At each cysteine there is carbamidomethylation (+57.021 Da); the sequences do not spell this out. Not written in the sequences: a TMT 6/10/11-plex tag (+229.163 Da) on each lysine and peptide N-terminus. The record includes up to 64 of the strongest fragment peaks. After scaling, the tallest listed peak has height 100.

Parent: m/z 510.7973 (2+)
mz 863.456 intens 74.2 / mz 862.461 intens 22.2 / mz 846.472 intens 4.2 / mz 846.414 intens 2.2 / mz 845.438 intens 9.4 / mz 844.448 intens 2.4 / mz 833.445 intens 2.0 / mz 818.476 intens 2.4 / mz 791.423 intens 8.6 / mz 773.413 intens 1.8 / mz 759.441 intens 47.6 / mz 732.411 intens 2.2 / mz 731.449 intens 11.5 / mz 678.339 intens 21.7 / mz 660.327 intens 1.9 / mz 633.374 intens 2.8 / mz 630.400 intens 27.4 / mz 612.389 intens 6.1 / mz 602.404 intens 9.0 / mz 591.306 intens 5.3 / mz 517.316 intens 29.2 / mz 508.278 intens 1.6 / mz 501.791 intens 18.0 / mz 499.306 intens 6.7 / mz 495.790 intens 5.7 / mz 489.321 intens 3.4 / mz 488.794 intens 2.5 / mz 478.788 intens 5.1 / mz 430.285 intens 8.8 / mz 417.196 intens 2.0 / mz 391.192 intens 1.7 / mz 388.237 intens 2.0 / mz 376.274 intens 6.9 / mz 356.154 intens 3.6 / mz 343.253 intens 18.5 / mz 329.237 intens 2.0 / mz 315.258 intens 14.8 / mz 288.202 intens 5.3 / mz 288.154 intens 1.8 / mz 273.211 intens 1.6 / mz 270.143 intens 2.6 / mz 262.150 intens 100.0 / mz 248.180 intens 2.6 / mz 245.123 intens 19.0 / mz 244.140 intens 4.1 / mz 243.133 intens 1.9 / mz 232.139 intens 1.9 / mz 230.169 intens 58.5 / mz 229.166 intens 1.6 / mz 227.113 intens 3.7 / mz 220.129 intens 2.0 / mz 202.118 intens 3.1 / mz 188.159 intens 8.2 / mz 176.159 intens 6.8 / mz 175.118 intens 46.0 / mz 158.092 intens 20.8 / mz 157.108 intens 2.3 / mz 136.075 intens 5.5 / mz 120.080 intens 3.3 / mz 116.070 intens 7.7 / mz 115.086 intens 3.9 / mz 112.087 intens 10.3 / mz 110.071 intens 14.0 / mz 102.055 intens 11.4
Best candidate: ISSLESR (0.50); LSSIESR (0.50)
The I/L forms fit the peaks equally well.
Neutral mass: 1019.580 Da
Fragment annotation, taking the likeliest candidate: {"imm(E)": 102.055, "imm(R-NH3)": 112.087, "y1-H2O": 157.108, "y1-NH3": 158.092, "y1": 175.118, "intact tag": 230.169, "int. LE": 243.133, "y2-H2O": 244.140, "y2-NH3": 245.123, "y2": 262.150, "int. SSL-H2O": 270.143, "int. SSL": 288.154, "a1": 315.258, "b1": 343.253, "y3": 391.192, "int. SSLE": 417.196, "b2": 430.285, "a3": 489.321, "b3-H2O": 499.306, "precursor-H2O++": 501.791, "b3": 517.316, "y5": 591.306, "a4": 602.404, "b4-H2O": 612.389, "b4": 630.400, "y6-H2O": 660.327, "y6": 678.339, "a5": 731.449, "b5": 759.441, "a6": 818.476, "b6": 846.472}

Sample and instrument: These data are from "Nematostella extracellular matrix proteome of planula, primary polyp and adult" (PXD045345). Taxon: Nematostella vectensis. Experimental condition: material: decellularized mesoglea (extracellular matrix). The proteins were cleaved with trypsin. The spectra were recorded on Q Exactive.